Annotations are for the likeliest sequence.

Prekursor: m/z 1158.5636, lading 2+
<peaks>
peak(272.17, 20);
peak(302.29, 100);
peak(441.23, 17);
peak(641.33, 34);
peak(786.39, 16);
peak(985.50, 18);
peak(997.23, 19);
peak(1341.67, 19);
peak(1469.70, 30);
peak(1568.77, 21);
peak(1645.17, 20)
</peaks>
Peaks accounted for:
y2	272.17
y6	641.33
y10	985.50
y13	1341.67
Likeliest peptide: VTEGM(+15.99)DVVQNIESLGSPNGTPR 60%
Precursor neutral mass: 2315.113 Da

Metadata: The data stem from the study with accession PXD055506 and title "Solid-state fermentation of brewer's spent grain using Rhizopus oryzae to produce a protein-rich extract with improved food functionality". The study's record names Hordeum vulgare and Rhizopus arrhizus. Brewer's spent grain, a brewing side stream, was fermented in solid state with the edible fungus Rhizopus oryzae to make a protein-rich extract for food use. Proteomics characterised the protein composition of raw and fermented spent grain and of protein extracts made from fermented and non-fermented grain, including different fermentation times. Experimental condition: treatment: solid-state fermentation with Rhizopus oryzae; material: brewer's spent grain. Protease used: trypsin. Data were collected with HCD fragmentation on Q Exactive HF.